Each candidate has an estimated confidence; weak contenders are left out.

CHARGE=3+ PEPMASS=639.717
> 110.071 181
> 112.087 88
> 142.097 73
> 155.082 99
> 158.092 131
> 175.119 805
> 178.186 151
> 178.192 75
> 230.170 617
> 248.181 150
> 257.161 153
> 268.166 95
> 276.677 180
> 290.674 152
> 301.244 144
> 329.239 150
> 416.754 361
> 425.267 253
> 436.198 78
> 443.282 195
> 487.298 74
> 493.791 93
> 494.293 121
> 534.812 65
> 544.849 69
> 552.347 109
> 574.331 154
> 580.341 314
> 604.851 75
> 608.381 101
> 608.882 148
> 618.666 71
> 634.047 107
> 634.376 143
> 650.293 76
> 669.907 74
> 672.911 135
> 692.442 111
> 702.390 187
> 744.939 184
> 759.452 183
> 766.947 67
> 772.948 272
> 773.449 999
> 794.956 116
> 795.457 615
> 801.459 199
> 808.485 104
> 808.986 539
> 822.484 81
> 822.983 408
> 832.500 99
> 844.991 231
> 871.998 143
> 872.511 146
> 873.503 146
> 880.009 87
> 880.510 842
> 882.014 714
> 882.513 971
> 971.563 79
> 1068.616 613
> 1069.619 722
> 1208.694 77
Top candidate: (tmt)-VGGHLRPGIVQSGGVVR
Est. probability: 99%
Lower-ranked matches: none found
Calculated monoisotopic mass: 1916.1271 Da; Share of listed intensity explained: 47%; Cleavages seen: 12 of 16; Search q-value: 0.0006; Observed mass: 1916.129 Da; Residues whose order the peaks leave open: L5-R6, G8-I9
Peak identities:
175.119	y1+
1069.619	y11+ 13C
230.170	intact tag
1068.616	y11+
416.754	b6-NH3++
580.341	b4+
772.948	b14++
425.267	b6++
801.459	y8+
443.282	b3+
702.390	y7+
110.071	H immonium
574.331	y6+
257.161	y2-NH3+
290.674	b4++
329.239	b1+
608.882	b10++ 13C
301.244	a1+
634.376	precursor-NH3+++ 13C
158.092	y1-NH3+
794.956	y16++
552.347	a4+
634.047	precursor-NH3+++
608.381	b10++
832.500	b6-NH3+
268.166	internal-PGI
493.791	b8-NH3++
112.087	R-NH3 immonium
822.484	b15++
971.563	y10+
487.298	y5+
534.812	y11++

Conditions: Sample species: Homo sapiens. Protease for the digest: trypsin. Peptides were fragmented with HCD and the spectra were recorded on Q Exactive.